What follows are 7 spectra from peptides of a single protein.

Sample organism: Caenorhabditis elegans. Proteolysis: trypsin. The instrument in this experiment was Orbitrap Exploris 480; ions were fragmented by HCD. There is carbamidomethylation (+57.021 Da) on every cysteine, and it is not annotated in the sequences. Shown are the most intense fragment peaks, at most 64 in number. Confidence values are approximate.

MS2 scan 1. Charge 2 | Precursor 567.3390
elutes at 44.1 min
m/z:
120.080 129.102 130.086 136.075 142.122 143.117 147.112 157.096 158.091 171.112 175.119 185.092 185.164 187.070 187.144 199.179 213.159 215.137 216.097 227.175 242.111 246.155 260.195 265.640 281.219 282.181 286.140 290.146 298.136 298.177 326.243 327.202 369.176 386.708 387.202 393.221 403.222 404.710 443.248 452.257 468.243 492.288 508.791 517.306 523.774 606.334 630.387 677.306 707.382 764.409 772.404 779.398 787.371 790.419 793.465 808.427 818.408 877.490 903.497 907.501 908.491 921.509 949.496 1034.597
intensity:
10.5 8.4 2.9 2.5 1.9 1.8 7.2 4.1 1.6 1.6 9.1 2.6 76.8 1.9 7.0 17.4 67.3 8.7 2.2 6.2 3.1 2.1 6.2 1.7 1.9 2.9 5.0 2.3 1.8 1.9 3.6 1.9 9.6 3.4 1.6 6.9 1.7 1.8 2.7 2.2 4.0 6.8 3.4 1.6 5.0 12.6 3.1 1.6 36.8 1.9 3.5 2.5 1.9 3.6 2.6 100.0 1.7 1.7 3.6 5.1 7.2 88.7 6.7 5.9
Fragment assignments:
* 120.080 = immonium F
* 158.091 = y1-NH3
* 175.119 = y1
* 185.164 = a2
* 187.144 = internal IT-CO
* 199.179 = internal LI-CO
* 213.159 = b2
* 215.137 = internal IT
* 216.097 = internal TN
* 227.175 = internal LI
* 246.155 = y2
* 326.243 = b3
* 393.221 = y3
* 452.257 = y8-H2O^2
* 492.288 = y4
* 508.791 = y9-H2O^2
* 606.334 = y5
* 707.382 = y6
* 790.419 = y7-H2O
* 808.427 = y7
* 903.497 = y8-H2O
* 921.509 = y8
* 1034.597 = y9
Top hit: VLITTNVFAR (confident, 99%)

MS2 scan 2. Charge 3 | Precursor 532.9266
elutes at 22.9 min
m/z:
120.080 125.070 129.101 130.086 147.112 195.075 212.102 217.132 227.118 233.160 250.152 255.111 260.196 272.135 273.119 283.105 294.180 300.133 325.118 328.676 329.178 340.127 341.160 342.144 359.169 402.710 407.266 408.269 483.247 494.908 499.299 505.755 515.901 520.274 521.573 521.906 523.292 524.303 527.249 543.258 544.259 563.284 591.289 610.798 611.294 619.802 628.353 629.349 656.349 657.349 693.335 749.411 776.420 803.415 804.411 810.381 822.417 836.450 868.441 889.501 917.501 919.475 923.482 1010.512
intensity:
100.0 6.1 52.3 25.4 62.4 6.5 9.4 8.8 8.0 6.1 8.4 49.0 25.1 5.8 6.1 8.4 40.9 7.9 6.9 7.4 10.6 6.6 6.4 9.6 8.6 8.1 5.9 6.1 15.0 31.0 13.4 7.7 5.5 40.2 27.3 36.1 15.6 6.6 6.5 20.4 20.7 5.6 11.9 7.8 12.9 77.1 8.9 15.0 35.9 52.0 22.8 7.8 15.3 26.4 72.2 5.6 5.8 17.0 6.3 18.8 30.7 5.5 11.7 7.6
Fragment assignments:
* 120.080 = immonium F
* 129.101 = y1-H2O
* 130.086 = y1-NH3
* 147.112 = y1
* 195.075 = b2-NH3
* 212.102 = b2
* 294.180 = y2
* 341.160 = b3-H2O
* 342.144 = b3-NH3
* 359.169 = b3
* 494.908 = y14^3
* 505.755 = y9^2
* 520.274 = y4
* 527.249 = precursor-NH3^3
* 591.289 = y11^2
* 610.798 = y12-H2O^2
* 611.294 = y12-NH3^2
* 619.802 = y12^2
* 693.335 = y13^2
* 749.411 = y6
* 836.450 = y7
* 923.482 = y8
* 1010.512 = y9
Top hit: NPFGGNSSSTKPEFK (confident, 99%)

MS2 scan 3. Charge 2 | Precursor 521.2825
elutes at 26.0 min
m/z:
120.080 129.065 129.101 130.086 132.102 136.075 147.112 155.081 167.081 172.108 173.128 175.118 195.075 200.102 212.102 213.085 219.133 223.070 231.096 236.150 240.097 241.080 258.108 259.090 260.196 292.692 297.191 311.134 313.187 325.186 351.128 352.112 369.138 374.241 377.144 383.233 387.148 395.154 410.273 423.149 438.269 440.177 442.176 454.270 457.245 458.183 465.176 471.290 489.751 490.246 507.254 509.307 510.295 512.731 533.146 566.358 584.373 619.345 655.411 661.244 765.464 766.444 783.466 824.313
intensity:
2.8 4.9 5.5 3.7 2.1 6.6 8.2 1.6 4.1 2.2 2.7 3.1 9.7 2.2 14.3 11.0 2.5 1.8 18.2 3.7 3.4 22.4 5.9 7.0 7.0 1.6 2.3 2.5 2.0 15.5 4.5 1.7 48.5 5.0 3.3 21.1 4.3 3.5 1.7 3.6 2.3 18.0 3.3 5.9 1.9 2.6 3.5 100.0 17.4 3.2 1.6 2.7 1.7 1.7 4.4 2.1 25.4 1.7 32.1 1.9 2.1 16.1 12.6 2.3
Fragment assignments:
* 129.101 = y1-H2O
* 130.086 = y1-NH3
* 147.112 = y1
* 172.108 = internal QA-CO
* 200.102 = internal QA
* 212.102 = internal PN
* 231.096 = a2
* 236.150 = y4^2
* 240.097 = internal EQ-H2O
* 241.080 = b2-H2O
* 258.108 = internal EQ
* 259.090 = b2
* 260.196 = y2
* 292.692 = y5^2
* 313.187 = internal QAL
* 325.186 = internal LPN
* 369.138 = b3-H2O
* 374.241 = y3
* 387.148 = b3
* 438.269 = internal LPNI
* 440.177 = b4-H2O
* 454.270 = y4-NH3
* 458.183 = b4
* 471.290 = y4
* 584.373 = y5
* 655.411 = y6
* 766.444 = y7-NH3
* 783.466 = y7
Top hit: EEQALPNIK (confident, 99%)

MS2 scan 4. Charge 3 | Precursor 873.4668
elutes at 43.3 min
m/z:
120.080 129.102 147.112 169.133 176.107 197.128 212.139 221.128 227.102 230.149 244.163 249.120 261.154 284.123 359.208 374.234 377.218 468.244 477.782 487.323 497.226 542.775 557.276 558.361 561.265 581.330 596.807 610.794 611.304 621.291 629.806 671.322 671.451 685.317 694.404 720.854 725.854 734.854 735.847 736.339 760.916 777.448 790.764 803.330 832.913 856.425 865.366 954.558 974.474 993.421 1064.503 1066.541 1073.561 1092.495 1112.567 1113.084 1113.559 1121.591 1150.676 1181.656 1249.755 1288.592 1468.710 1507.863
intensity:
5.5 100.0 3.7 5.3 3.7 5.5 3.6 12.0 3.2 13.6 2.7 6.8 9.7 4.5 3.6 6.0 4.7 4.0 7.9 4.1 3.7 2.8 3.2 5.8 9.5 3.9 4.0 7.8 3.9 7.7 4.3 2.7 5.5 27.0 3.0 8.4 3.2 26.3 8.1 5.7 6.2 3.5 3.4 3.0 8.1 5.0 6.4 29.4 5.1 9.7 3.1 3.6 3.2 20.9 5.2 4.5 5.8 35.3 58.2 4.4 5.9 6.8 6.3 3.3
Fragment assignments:
* 120.080 = immonium F
* 129.102 = y1-H2O
* 147.112 = y1
* 169.133 = internal VP-CO
* 197.128 = internal VP
* 212.139 = internal TK-H2O
* 221.128 = a2
* 230.149 = internal TK
* 244.163 = y4^2
* 249.120 = b2
* 261.154 = y2
* 284.123 = internal PAD
* 359.208 = b3-H2O
* 374.234 = y3
* 377.218 = b3
* 468.244 = internal PADIA
* 477.782 = y9^2
* 487.323 = y4
* 558.361 = y5
* 581.330 = internal PADIAL
* 621.291 = b11^2
* 671.451 = y6
* 685.317 = b12^2
* 725.854 = b13-H2O^2
* 734.854 = b13^2
* 832.913 = b15^2
* 954.558 = y9
* 974.474 = b18^2
* 1066.541 = b20^2
* 1112.567 = y21-H2O^2
* 1113.084 = y21-NH3^2
* 1121.591 = y21^2
* 1150.676 = y11
* 1249.755 = y12
* 1468.710 = b13
Top hit: FTKPATEEAHEQVPVPADIALLNK (confident, 99%)

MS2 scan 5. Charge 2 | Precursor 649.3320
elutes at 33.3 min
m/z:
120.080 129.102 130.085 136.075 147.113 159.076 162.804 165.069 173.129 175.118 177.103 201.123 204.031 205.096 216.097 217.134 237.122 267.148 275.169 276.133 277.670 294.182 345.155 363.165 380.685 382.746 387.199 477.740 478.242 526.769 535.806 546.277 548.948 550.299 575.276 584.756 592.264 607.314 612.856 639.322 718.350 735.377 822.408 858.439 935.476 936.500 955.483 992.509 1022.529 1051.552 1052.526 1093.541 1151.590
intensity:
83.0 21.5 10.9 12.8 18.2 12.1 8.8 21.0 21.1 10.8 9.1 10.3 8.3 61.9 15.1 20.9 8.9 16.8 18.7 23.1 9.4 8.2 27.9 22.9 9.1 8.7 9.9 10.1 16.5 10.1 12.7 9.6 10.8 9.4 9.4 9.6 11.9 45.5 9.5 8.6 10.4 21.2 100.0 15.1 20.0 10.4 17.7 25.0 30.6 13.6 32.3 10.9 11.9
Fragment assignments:
* 120.080 = immonium F
* 129.102 = y1-H2O
* 130.085 = y1-NH3
* 147.113 = y1
* 159.076 = internal AS
* 177.103 = a2
* 201.123 = y2-NH3
* 205.096 = b2
* 216.097 = internal SQ
* 275.169 = y3
* 276.133 = b3
* 345.155 = b4-H2O
* 363.165 = b4
* 550.299 = y6
* 607.314 = y7
* 718.350 = y8-NH3
* 735.377 = y8
* 822.408 = y9
* 935.476 = y10
* 1022.529 = y11
Top hit: FGASISQGGAFGAK (confident, 99%)

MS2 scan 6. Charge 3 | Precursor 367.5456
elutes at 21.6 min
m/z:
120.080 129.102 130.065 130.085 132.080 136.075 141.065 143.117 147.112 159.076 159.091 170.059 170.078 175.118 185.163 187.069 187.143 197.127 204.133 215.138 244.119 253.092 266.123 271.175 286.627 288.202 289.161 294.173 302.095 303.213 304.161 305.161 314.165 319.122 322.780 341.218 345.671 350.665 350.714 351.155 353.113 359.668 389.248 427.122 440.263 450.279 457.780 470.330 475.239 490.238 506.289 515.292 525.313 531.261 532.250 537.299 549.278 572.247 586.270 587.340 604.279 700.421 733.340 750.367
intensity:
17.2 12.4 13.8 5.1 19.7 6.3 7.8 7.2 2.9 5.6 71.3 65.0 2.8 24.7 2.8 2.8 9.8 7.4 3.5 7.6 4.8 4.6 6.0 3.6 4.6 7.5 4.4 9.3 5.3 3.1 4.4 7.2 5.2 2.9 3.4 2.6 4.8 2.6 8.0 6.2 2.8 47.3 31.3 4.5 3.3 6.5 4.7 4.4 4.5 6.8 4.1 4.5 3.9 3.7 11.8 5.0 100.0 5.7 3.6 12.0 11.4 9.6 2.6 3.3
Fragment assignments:
* 120.080 = immonium F
* 159.076 = a2
* 175.118 = y1
* 187.069 = b2
* 294.173 = y4^2
* 303.213 = y2
* 350.714 = y5^2
* 450.279 = y3
* 457.780 = y7^2
* 506.289 = y8-H2O^2
* 515.292 = y8^2
* 587.340 = y4
* 700.421 = y5
Top hit: ADTIIHFKR (confident, 99%)

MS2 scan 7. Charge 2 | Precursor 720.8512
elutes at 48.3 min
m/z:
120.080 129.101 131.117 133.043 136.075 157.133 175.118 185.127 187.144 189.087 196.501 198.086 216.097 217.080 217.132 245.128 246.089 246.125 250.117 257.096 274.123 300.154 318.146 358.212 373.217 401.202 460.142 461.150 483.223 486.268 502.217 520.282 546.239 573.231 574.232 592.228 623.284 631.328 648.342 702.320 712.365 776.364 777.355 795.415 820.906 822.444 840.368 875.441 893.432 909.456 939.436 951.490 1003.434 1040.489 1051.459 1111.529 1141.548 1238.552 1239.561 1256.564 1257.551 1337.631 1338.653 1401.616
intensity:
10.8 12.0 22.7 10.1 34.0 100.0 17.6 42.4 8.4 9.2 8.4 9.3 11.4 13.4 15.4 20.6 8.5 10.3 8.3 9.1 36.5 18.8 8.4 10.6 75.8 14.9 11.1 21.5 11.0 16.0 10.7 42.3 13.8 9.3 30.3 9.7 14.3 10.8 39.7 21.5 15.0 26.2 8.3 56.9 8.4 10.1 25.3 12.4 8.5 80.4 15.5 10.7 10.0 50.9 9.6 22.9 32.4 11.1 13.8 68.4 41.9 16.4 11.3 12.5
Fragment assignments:
* 120.080 = immonium F
* 157.133 = a2
* 175.118 = y1
* 185.127 = b2
* 189.087 = internal DT-CO
* 217.080 = internal DT
* 217.132 = internal FP-CO
* 245.128 = internal FP
* 246.089 = internal MN
* 300.154 = b3
* 373.217 = y3
* 401.202 = b4
* 520.282 = y4
* 648.342 = y5
* 795.415 = y6
* 909.456 = y7
* 1040.489 = y8
* 1051.459 = b9-NH3
* 1141.548 = y9
* 1238.552 = y10-H2O
* 1239.561 = y10-H2O M+1
* 1256.564 = y10
Top hit: ALDTMNFQFPTR (confident, 99%)

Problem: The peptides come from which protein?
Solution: RNA helicase (ddx-19, Q22308).

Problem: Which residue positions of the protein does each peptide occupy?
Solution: FGASISQGGAFGAK (177-190), NPFGGNSSSTKPEFK (463-477), FTKPATEEAHEQVPVPADIALLNK (566-589), ALDTMNFQFPTR (632-643), EEQALPNIK (831-839), ADTIIHFKR (904-912), VLITTNVFAR (917-926).

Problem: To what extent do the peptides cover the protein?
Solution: The peptides cover 93 of the 1022 residues, i.e. 9%.